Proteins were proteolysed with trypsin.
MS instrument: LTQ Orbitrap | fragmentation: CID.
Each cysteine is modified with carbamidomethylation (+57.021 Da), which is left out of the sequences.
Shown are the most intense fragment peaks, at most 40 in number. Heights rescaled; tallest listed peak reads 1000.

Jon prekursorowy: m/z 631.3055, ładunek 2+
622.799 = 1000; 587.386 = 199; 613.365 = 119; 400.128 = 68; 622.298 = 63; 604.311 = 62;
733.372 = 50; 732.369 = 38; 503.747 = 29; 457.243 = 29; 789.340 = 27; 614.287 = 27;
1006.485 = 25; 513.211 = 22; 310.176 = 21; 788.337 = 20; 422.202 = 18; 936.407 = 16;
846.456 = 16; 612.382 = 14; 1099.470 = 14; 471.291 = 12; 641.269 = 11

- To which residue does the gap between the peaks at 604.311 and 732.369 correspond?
  That is a gap of 128.058, so it matches glutamine (Q) (residue mass 128.059).

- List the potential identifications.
  QQCLQFFYK (confidence 0.99)

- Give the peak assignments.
  310.176: y2 +YK | 457.243: y3 +F | 604.311: y4 +F | 732.369: y5 +Q | 400.128: b3-NH3 | 513.211: b4-NH3 | 641.269: b5-NH3 | 788.337: b6-NH3 | 622.298: parent-H2O^2+ | 622.799: parent-NH3^2+

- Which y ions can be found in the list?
  y2, y3, y4 and y5.